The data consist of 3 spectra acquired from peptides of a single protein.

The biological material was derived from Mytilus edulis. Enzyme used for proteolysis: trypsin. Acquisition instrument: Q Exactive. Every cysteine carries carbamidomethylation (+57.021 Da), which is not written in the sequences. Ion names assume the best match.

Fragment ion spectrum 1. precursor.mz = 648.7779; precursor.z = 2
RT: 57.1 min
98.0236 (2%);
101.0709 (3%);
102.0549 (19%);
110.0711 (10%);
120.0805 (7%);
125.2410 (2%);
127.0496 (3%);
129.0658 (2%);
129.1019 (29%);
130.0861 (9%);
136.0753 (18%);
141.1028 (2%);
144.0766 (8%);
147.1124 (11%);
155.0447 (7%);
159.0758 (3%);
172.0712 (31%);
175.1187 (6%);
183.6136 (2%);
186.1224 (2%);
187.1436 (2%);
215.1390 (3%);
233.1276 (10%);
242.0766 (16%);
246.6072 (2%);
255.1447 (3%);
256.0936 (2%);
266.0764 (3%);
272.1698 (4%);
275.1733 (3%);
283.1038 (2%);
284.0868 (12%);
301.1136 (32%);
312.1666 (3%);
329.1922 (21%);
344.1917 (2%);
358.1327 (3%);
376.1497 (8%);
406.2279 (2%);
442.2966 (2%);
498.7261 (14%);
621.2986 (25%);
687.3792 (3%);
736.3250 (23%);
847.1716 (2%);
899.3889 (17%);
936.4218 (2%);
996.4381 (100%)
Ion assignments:
mz,ion
996.44,y(8)
301.11,b(3)
172.07,b(2)
621.30,y(5)
736.33,y(6)
329.19,y(3)
102.05,imm. E
136.08,imm. Y
899.39,y(7)
498.73,y(8)++
284.09,b(3)-NH3
144.08,a(2)
376.15,internal PYD
155.04,b(2)-NH3
175.12,y(1)
272.17,y(2)
312.17,y(3)-NH3
255.14,y(2)-NH3
283.10,b(3)-H2O
Best match: NGEPYDYEGPR
Probability: 0.99

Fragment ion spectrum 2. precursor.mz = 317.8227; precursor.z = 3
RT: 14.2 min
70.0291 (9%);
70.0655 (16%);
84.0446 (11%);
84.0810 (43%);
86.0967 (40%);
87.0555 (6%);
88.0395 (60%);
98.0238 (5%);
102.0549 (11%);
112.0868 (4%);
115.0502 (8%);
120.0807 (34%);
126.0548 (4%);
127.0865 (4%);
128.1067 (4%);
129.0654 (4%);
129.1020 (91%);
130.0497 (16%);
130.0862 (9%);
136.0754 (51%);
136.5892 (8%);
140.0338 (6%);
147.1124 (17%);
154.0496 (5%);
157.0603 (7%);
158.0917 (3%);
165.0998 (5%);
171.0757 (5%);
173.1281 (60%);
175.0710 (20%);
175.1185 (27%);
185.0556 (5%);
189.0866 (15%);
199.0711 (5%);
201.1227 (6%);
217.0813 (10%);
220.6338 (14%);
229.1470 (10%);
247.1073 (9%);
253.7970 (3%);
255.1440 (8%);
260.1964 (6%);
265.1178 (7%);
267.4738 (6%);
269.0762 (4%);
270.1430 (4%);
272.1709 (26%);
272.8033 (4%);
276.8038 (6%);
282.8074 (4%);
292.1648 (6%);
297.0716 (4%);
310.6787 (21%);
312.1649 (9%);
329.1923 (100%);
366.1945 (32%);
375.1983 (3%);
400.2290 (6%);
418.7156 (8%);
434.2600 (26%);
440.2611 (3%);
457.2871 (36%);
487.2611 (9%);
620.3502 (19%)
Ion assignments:
mz,ion
329.19,y(3)
88.04,a(1)
136.08,imm. Y
84.08,imm. K-NH3
457.29,y(4)
366.19,y(6)-H2O++
175.12,y(1)
272.17,y(2)
310.68,y(5)++
175.07,a(2)
620.35,y(5)
70.07,imm. P
189.09,internal SE-CO
220.63,y(4)-NH3++
102.05,imm. E
84.04,imm. E-H2O
229.15,y(4)++
217.08,internal SE
312.16,y(3)-NH3
136.59,y(2)++
418.72,y(7)++
255.14,y(2)-NH3
292.16,internal YK
185.06,b(2)-H2O
199.07,internal SE-H2O
165.10,y(3)++
112.09,imm. R-NH3
375.20,y(6)++
440.26,y(4)-NH3
158.09,y(1)-NH3
Best match: DSEYKGPR
Probability: 0.99

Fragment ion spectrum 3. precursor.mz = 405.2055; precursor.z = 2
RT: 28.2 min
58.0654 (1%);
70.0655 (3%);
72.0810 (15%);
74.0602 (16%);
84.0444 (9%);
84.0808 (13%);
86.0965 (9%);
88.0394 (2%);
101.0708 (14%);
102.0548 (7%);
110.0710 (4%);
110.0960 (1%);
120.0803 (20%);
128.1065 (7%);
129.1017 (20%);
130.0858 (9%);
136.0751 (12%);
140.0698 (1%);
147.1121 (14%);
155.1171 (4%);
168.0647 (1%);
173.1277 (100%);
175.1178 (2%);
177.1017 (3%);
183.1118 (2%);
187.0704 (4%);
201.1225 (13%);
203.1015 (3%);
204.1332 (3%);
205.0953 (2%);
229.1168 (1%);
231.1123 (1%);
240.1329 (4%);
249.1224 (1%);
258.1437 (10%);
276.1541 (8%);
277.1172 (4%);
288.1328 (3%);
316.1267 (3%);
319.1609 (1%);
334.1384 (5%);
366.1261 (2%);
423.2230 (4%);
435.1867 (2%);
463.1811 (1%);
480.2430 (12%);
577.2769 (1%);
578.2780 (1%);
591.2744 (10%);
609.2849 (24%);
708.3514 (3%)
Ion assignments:
mz,ion
173.13,a(2)
609.28,y(5)
129.10,y(1)-H2O
120.08,imm. F
74.06,a(1)
72.08,imm. V
147.11,y(1)
84.08,imm. K-NH3
201.12,b(2)
480.24,y(4)
258.14,y(2)-H2O
591.27,y(5)-H2O
84.04,imm. E-H2O
130.09,y(1)-NH3
276.15,y(2)
102.05,imm. E
334.14,internal EGF
187.07,internal EG
423.22,y(3)
277.12,internal FE
708.35,y(6)
177.10,internal GF-CO
316.13,internal EGF-H2O
205.10,internal GF
183.11,b(2)-H2O
229.12,internal VE
463.18,internal EGFE
249.12,internal FE-CO
Best match: TVEGFEK
Probability: 0.99

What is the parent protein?
Protein disulfide-isomerase (MEDL_18638, A0A8S3RB33).

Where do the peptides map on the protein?
NGEPYDYEGPR (121-131), DSEYKGPR (239-246), TVEGFEK (595-601).

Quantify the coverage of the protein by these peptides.
26 of 617 residues covered (4%).